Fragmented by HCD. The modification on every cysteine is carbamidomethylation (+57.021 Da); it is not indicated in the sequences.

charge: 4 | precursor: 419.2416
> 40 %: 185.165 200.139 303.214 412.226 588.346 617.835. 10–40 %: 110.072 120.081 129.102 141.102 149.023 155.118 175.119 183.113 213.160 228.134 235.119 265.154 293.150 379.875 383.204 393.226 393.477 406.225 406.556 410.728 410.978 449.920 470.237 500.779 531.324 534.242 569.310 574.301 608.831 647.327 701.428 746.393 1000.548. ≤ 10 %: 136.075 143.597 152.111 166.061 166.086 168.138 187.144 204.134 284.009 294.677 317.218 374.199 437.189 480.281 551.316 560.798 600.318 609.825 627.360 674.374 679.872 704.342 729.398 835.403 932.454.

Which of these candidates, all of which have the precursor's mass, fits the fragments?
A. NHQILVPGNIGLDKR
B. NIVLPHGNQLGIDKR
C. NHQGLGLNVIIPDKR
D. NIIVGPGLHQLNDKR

B

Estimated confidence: 0.99
Peak annotations: 200.139 is a2 | 303.214 is y2 | 588.346 is y5 | 412.226 is y11^3 | 185.165 is IV-CO internal | 617.835 is y11^2 | 379.875 is y10^3 | 569.310 is y10^2 | 175.119 is y1 | 449.920 is y12^3 | 235.119 is PH internal | 534.242 is PHGNQ internal | 500.779 is y9^2 | 213.160 is IV internal | 1000.548 is y9 | 110.072 is imm. H | 701.428 is y6 | 228.134 is b2 | 647.327 is PHGNQL internal | 608.831 is y11-H2O^2 | 531.324 is y4 | 152.111 is y2^2 | 294.677 is y5^2 | 674.374 is y12^2 | 143.597 is y2-NH3^2 | 437.189 is HGNQ internal | 560.798 is y10-NH3^2